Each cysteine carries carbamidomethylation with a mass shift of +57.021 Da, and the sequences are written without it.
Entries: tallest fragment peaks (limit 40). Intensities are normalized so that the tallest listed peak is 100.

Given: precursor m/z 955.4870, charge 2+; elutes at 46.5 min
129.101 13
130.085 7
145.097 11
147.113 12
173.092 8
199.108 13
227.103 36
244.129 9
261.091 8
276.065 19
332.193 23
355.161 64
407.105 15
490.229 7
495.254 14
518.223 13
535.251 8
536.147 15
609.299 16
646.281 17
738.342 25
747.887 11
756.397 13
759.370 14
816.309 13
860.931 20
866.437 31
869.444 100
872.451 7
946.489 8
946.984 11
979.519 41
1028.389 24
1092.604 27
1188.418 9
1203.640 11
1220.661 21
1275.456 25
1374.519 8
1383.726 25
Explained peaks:
147.11 → y1
332.19 → y3
495.25 → y4
609.30 → y5
738.34 → y6
866.44 → y7
979.52 → y8
1092.60 → y9
1220.66 → y10
1383.73 → y11
756.40 → y12^2
869.44 → y14^2
173.09 → b2
129.10 → y1-18
130.09 → y1-17
1203.64 → y10-17
747.89 → y12-17^2
860.93 → y14-17^2
145.10 → a2
946.49 → prec-18^2
199.11 → int TP
227.10 → int PE
355.16 → int PEQ
518.22 → int PEQY
535.25 → int KENY
646.28 → int PEQYQ
759.37 → int PEQYQI
946.98 → prec-18^2 isotope
Possible sequences:
#1 ATPEQYQILKENYGQK | 0.99
Modified residues: none; Explained intensity: 79%; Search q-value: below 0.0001; Source protein: Farnesyl pyrophosphate synthase (FDPS, P14324); Location: 344-359

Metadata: The sample is from Homo sapiens. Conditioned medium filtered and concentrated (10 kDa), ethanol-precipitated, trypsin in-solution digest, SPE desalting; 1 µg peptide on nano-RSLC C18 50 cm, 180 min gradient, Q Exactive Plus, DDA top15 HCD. Sample details: strain: LN308 glioblastoma cell line; material: conditioned medium (secretome); medium: serum-free DMEM; extract: ethanol-precipitated proteins, tryptic digest. Proteins were digested with trypsin. The technique used to fragment the peptides was HCD.